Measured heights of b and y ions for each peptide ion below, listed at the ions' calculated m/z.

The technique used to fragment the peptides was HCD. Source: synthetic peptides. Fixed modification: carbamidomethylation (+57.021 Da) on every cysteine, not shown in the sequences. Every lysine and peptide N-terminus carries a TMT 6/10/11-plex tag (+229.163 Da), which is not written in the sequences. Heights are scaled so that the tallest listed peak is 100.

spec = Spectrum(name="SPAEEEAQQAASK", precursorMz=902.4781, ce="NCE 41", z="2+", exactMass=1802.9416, MZ=np.array([317.202,376.276,414.255,463.308,485.292,534.345,605.382,614.335,733.441,743.377,744.381,861.499,872.420,932.536,943.457,1061.579,1071.516,1190.621,1199.574,1270.611,1319.664,1341.648,1390.701,1487.754]), I=np.array([100,46,4,55,18,41,37,29,17,23,5,9,29,11,14,5,13,3,9,5,2,2,1,5]), ann=["b1","y1","b2","y2","b3","y3","y4","b4","y5","b5","y12++","y6","b6","y7","b7","y8","b8","y9","b9","b10","y10","b11","y11","y12"])

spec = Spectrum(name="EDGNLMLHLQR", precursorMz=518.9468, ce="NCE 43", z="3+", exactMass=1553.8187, MZ=np.array([175.119,277.164,303.178,359.213,416.262,474.240,531.261,553.320,645.304,666.405,758.388,797.445,889.429,910.529,1002.513]), I=np.array([23,16,11,8,29,24,23,34,100,27,30,13,11,1,2]), ann=["y1","y4++","y2","b1","y3","b2","b3","y4","b4","y5","b5","y6","b6","y7","b7"])

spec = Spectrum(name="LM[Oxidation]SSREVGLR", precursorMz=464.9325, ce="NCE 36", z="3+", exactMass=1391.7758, MZ=np.array([175.119,222.650,288.203,343.254,345.224,365.222,408.738,410.731,452.254,475.252,490.290,524.787,525.772,553.297,573.336,577.322,609.839,664.354]), I=np.array([100,1,5,24,43,11,27,4,18,3,8,1,2,18,37,10,7,3]), ann=["y1","y4++","y2","b1","y3","y6++","y7++","b5++","y8++","b6++","b2","b7++","y9++","b8++","y5","b3","b9++","b4"])

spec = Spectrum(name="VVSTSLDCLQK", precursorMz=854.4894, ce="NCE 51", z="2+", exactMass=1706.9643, MZ=np.array([329.239,376.276,428.307,504.334,515.339,616.387,703.419,777.449,816.503,931.530]), I=np.array([100,19,35,6,22,10,7,1,2,5]), ann=["b1","y1","b2","y2","b3","b4","b5","y4","b6","b7"])

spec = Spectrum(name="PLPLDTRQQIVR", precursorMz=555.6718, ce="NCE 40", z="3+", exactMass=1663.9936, MZ=np.array([175.119,274.187,327.223,387.271,400.248,440.307,450.772,508.286,511.813,515.330,537.360,575.843,613.354,639.872,643.389,650.444,669.896,696.414,745.948,765.471,866.518,900.537,1225.701]), I=np.array([40,5,2,5,3,46,100,1,2,7,1,2,9,9,18,6,2,3,4,35,2,3,2]), ann=["y1","y2","b1","y3","y6++","b2","y7++","y8++","b7++","y4","b3","b8++","y10++","b9++","y5","b4","y11++","b10++","b11++","b5","b6","y7","y10"])

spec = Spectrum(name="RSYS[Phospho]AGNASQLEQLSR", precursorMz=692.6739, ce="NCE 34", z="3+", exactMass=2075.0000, MZ=np.array([175.119,193.639,237.155,262.151,318.687,375.235,386.271,503.294,523.237,558.755,632.336,745.420,873.479,960.511,1031.548,1145.591,1202.612,1273.650]), I=np.array([100,13,18,22,24,18,10,59,24,15,75,66,33,80,25,9,16,16]), ann=["y1","b1++","b2++","y2","b3++","y3","b1","y4","b7++","b8++","y5","y6","y7","y8","y9","y10","y11","y12"])

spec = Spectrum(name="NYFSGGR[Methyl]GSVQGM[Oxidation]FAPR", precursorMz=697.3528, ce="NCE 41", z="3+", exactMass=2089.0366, MZ=np.array([172.108,175.119,272.172,343.209,344.213,490.277,504.750,507.276,513.272,533.261,585.299,634.833,654.345,698.862,718.857,727.373,741.377,798.398,800.891,855.420,1065.515,1235.631]), I=np.array([25,62,61,35,84,37,11,69,13,6,15,25,38,23,8,100,46,23,11,31,9,15]), ann=["y3++","y1","y2","y3","b1","y4","y9++","b2","b7++","y10++","b9++","b10++","b3","b11++","y14++","b12++","b4","b5","b13++","b6","y10","y11"])